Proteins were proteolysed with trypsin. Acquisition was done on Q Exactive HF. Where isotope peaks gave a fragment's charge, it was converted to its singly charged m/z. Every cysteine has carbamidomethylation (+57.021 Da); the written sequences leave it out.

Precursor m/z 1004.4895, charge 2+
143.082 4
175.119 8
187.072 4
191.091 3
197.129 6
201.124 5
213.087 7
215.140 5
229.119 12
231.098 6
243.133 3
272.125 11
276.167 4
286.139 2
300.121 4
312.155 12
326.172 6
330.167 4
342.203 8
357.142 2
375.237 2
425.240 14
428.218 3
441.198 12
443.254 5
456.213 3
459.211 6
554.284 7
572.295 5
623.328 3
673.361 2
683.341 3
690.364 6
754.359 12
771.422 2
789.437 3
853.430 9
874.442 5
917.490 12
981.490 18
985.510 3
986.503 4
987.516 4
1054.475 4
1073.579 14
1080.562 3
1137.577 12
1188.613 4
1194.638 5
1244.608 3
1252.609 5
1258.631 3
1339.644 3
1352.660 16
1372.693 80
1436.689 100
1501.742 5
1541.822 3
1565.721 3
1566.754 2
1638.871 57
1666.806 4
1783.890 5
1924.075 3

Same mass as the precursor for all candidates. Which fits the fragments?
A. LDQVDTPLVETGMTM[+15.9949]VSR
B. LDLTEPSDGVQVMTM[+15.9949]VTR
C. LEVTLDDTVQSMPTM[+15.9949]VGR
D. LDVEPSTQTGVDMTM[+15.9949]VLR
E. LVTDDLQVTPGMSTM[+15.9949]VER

Answer: B

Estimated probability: 90%
Other possibilities: LDLTEPSDGVQVM[+15.9949]TMVTR - 10%
Matched peaks for the leading candidate:
* 175.119 = y1
* 197.129 = internal LT-H2O
* 201.124 = a2
* 213.087 = internal TE-H2O
* 215.140 = internal LT
* 229.119 = b2
* 231.098 = internal TE
* 272.125 = internal DGV
* 276.167 = y2
* 300.121 = internal PSD
* 312.155 = internal DLT-H2O
* 330.167 = internal DLT
* 342.203 = b3
* 357.142 = internal PSDG
* 375.237 = y3
* 425.240 = b4-H2O
* 443.254 = b4
* 456.213 = internal PSDGV
* 459.211 = internal DLTE
* 554.284 = b5-H2O
* 572.295 = b5
* 623.328 = y5
* 690.364 = y6-CH4SO
* 754.359 = y6
* 789.437 = y7-CH4SO
* 853.430 = y7
* 917.490 = y8-CH4SO
* 981.490 = y8
* 1073.579 = y10-CH4SO
* 1080.562 = y9
* 1137.577 = y10
* 1188.613 = y11-CH4SO
* 1252.609 = y11
* 1339.644 = y12
* 1372.693 = y13-CH4SO
* 1436.689 = y13
* 1501.742 = y14-CH4SO
* 1565.721 = y14
* 1666.806 = y15